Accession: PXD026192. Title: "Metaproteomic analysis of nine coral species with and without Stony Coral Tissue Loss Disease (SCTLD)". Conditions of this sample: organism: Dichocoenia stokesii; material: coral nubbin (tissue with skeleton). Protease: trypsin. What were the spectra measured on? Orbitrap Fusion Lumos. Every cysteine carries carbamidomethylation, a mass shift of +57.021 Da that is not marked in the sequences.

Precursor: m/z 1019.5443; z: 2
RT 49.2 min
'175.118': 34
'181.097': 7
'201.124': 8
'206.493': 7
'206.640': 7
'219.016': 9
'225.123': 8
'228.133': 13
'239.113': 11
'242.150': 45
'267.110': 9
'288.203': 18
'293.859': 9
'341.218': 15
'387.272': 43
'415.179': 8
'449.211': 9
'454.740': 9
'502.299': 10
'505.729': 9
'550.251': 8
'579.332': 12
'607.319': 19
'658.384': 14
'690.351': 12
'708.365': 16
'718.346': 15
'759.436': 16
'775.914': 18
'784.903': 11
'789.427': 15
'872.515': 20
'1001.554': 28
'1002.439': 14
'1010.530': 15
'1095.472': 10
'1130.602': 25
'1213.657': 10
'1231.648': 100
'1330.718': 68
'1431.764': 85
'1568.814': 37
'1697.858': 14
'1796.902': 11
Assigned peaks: 175.118 [y1] | 201.124 [TV internal] | 225.123 [b2-NH3] | 228.133 [QV internal] | 239.113 [HT internal] | 242.150 [b2] | 267.110 [EH internal] | 341.218 [b3] | 387.272 [y3] | 502.299 [y4] | 607.319 [b5] | 658.384 [y6] | 690.351 [b6-H2O] | 708.365 [b6] | 759.436 [y7] | 775.914 [y14-H2O(2+)] | 784.903 [y14(2+)] | 789.427 [b7-H2O] | 872.515 [y8] | 1001.554 [y9] | 1010.530 [precursor-H2O(2+)] | 1130.602 [y10] | 1213.657 [y11-H2O] | 1231.648 [y11] | 1330.718 [y12] | 1431.764 [y13] | 1568.814 [y14] | 1697.858 [y15]
Match: LQVEHTVTEEITGVDLVR (prob. 99%)
Modified residues: none; Elemental formula: C88H148N24O31; Calculated monoisotopic mass: 2037.0742 Da; Mass error: -0.1 ppm; Matched intensity: 82%; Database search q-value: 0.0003; Neutral mass: 2037.074 Da